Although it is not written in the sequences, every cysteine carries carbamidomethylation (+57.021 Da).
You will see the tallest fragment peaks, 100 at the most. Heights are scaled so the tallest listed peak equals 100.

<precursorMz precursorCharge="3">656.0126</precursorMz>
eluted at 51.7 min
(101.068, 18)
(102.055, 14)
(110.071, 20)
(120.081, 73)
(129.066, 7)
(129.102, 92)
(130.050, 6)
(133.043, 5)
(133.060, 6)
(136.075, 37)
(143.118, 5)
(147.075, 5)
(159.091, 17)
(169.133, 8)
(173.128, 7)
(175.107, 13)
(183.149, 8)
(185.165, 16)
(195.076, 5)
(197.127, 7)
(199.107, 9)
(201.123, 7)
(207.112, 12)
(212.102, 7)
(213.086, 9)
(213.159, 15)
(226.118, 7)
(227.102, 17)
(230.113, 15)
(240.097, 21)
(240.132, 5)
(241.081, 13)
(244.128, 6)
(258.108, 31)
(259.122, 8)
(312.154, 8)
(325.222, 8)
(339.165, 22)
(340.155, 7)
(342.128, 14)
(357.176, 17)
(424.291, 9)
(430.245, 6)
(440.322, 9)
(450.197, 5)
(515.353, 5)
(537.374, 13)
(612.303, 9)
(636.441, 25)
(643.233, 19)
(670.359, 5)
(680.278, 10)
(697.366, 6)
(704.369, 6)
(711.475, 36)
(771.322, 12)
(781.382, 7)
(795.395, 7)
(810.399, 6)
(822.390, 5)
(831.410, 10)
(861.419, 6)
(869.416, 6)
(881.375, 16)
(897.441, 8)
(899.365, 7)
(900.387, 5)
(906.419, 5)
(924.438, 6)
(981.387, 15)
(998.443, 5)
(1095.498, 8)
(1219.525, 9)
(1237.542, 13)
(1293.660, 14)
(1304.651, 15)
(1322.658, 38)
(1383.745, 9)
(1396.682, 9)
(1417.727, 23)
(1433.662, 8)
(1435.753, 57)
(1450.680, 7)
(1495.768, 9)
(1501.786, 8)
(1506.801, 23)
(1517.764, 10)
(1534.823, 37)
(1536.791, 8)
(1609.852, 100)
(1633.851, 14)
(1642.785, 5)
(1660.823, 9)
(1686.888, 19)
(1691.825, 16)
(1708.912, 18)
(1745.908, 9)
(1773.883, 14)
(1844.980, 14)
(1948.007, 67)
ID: QEVPEDWDKQPVKVLVG (prob. 0.90)
Modified residues: none
Theoretical neutral mass: 1965.0207 Da
Precursor mass error: -2.4 ppm
Matched intensity: 34%
Bonds covered: 6 of 16
Protein match: Protein disulfide-isomerase (P4hb, P09103)
Protein's organism: Mus musculus
Neutral mass: 1965.016 Da
Order not shown by the fragments: Q1-E2, P4-E5, D6-Q10, P11-V12, K13-L15, V16-G17
Labelled peaks: 1609.852 (y14), 711.475 (y7), 258.108 (b2), 636.441 (int. PVKVLV), 339.165 (b3-H2O), 240.097 (b2-H2O), 643.233 (int. PEDWD), 1708.912 (y15), 159.091 (W immonium), 357.176 (b3), 981.387 (b8-H2O), 230.113 (a2), 342.128 (int. PED), 102.055 (E immonium), 241.081 (b2-NH3), 537.374 (int. PVKVL), 1237.542 (b10-H2O), 175.107 (y2), 680.278 (b6-H2O), 831.410 (b14-NH3 2+), 1383.745 (y12), 1660.823 (b14-H2O), 440.322 (int. VKVL), 424.291 (int. PVKV), 1495.768 (y13-NH3), 325.222 (int. PVK), 1433.662 (b12-H2O), 340.155 (b3-NH3), 781.382 (b13-H2O 2+), 515.353 (y5)

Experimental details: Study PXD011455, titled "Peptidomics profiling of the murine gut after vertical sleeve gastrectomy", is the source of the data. The origin of the sample is Mus musculus. The study asks whether raised plasma GLP-1 and PYY after bariatric surgery come from changes in gut hormone production. Peptides were profiled in stomach, intestinal regions and pancreas of mice after vertical sleeve gastrectomy or sham surgery. The sample: extract: 80% acetonitrile supernatant, HLB solid phase extraction, reduced and alkylated peptides. The spectra come from peptides that were not subjected to protease digestion. What were the spectra measured on? Q Exactive.